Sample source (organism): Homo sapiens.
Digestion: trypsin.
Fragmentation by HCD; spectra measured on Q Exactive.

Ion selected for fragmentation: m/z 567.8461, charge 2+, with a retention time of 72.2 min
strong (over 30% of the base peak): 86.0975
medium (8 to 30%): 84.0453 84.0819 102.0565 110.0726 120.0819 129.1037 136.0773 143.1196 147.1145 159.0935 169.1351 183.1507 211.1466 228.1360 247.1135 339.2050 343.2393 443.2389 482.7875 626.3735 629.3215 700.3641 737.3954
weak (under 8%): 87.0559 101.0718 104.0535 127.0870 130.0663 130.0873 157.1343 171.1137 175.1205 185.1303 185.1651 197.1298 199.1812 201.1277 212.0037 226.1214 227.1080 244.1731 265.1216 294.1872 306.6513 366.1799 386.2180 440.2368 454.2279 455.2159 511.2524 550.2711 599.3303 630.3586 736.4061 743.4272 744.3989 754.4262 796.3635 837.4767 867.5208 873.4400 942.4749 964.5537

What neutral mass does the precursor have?
1133.678 Da, found by subtracting 1.00728 from the m/z and multiplying the difference by 2.

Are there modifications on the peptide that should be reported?
No, nothing to report.

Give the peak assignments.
{"y1 +K": 147.11, "y3 +PV": 343.24, "y5 +PW": 626.37, "y6 +Q": 754.43, "y7 +I": 867.52, "y8 +P": 964.55, "y8 2+": 482.79, "b2 +GI": 171.11, "y1-H2O": 129.10, "y1-NH3": 130.09, "y6-NH3": 737.40, "a2": 143.12, "internal PIQ": 339.21, "immonium Q-NH3": 84.05, "immonium K-NH3": 84.08, "immonium L/I": 86.10, "immonium Q": 101.07, "immonium W": 159.09}

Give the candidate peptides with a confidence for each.
GIPIQPWPVK
Est. probability: 99%

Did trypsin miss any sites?
Count: 0.

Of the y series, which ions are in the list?
y1, y3, y5, y6, y7 and y8.

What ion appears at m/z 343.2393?
m/z 343.2393 represents y3, namely the last 3 residues (PVK), charge 1+.

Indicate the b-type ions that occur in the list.
b2.